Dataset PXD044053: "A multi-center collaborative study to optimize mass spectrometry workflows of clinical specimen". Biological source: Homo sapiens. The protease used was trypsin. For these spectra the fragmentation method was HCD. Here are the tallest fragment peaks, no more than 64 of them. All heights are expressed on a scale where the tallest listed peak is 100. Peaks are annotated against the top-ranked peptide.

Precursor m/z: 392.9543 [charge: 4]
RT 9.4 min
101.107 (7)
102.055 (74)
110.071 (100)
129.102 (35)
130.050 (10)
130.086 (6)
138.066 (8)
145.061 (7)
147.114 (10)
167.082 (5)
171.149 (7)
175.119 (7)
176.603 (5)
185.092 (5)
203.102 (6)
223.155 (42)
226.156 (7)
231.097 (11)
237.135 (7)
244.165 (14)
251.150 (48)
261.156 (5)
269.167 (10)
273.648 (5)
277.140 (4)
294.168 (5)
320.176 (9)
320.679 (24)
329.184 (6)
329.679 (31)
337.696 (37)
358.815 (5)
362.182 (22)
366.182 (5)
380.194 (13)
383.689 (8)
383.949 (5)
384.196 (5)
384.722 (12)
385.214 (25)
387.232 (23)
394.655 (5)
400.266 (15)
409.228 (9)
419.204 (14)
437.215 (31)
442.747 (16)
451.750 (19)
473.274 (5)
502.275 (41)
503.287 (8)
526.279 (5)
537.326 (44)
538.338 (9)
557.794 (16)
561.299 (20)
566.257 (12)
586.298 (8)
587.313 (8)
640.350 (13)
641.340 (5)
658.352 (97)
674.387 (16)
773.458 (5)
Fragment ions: y1 +K at 147.114 | y2 +P at 244.165 | y3 +R at 400.266 | y4 +H at 537.326 | y4²⁺ at 269.167 | y5 +H at 674.387 | y5²⁺ at 337.696 | y6 +V at 773.458 | y6²⁺ at 387.232 | y7²⁺ +E at 451.750 | y8²⁺ +T at 502.275 | b2 +HI at 251.150 | b3 +E at 380.194 | b4 +G at 437.215 | b5 +E at 566.257 | y1-H2O at 129.102 | y1-NH3 at 130.086 | y2-H2O at 226.156 | y5-NH3²⁺ at 329.184 | y7-H2O²⁺ at 442.747 | y9-H2O²⁺ at 557.794 | y10-H2O²⁺ at 586.298 | b3-H2O at 362.182 | b4-H2O at 419.204 | a2 at 223.155 | internal-ET-CO at 203.102 | internal-ET at 231.097 | internal-VH at 237.135 | internal-HR at 294.168 | Imm-K at 101.107 | Imm-E at 102.055 | Imm-H at 110.071
Putative IDs:
* HIEGETEVHHRPK [high, 99%]
Elemental formula: C67H105N23O21 | Matched intensity: 65% | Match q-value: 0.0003 | Organism: Homo sapiens